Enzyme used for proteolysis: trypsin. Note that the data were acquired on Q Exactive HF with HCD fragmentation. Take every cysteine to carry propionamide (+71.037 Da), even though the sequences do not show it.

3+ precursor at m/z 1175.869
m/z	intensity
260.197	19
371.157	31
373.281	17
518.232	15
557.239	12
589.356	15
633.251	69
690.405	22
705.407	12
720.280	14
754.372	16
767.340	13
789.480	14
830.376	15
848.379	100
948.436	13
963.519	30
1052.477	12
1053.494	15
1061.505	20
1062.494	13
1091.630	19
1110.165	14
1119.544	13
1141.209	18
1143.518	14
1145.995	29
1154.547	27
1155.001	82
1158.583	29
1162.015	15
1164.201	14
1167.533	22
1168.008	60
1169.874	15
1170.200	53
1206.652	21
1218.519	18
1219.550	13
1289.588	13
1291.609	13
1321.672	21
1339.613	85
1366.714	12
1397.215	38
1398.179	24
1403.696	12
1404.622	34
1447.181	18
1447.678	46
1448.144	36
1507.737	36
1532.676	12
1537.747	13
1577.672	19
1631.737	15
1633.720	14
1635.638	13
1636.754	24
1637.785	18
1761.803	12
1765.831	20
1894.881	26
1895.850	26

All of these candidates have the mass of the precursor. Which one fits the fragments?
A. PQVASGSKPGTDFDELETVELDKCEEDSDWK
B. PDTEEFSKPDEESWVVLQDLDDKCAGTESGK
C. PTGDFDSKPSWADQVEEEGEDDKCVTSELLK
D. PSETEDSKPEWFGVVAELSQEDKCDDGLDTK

Final answer: C, PTGDFDSKPSWADQVEEEGEDDKCVTSELLK. A count of matched b and y ions gives 0 for A, 1 for B, 29 for C and 0 for D.

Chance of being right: 99%
Fragment annotation: y2+ = 260.197, b4+ = 371.157, y3+ = 373.281, b5+ = 518.232, int. PSWAD = 557.239, y5+ = 589.356, b6+ = 633.251, y6+ = 690.405, b7+ = 720.280, y13++ = 754.372, y7+ = 789.480, b8-H2O+ = 830.376, b8+ = 848.379, y8+ = 963.519, y18-H2O++ = 1052.477, y18++ = 1061.505, y9+ = 1091.630, y30+++ = 1143.518, y20-NH3++ = 1145.995, y20++ = 1154.547, precursor-H2O+++ = 1169.874, precursor-NH3+++ = 1170.200, y10+ = 1206.652, b11+ = 1218.519, b12+ = 1289.588, y11+ = 1321.672, y23++ = 1339.613, b13+ = 1404.622, y25++ = 1447.181, y25++ 13C = 1447.678, y13+ = 1507.737, b14+ = 1532.676, b15+ = 1631.737, b29++ = 1633.720, y14+ = 1636.754, y15+ = 1765.831, y16+ = 1894.881